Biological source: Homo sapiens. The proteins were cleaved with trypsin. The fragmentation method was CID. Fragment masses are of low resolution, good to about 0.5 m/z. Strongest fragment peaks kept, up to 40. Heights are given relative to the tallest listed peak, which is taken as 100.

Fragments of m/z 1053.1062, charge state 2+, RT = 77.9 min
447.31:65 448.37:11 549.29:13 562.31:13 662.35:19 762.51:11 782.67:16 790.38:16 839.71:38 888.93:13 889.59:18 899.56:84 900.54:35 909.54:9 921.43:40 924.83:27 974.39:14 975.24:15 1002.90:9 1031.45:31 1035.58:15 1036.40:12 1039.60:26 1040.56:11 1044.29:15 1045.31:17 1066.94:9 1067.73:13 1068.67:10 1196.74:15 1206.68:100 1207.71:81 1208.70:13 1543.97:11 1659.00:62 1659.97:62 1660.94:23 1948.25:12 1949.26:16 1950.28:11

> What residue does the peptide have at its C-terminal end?
K, lysine.

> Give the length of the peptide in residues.
16 residues long.

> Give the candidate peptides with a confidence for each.
TGVAVNK[+229.1629]PAEFTVDAK[+229.1629] 0.99

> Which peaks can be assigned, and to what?
447.31: y2, 448.37: y2 iso1, 562.31: y3, 762.51: y5, 782.67: y10^2, 839.71: y11^2, 888.93: y12^2, 899.56: b7, 900.54: b7 iso1, 909.54: y6, 924.83: y13^2, 974.39: y14^2, 1002.90: y15^2, 1044.29: precursor-H2O^2, 1067.73: b9, 1068.67: b9 iso1, 1196.74: b10, 1206.68: y9, 1207.71: y9 iso1, 1543.97: b13, 1659.00: b14, 1659.97: b14 iso1

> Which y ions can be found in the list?
y2, y3, y5, y6, y9, y10, y11, y12, y13, y14 and y15.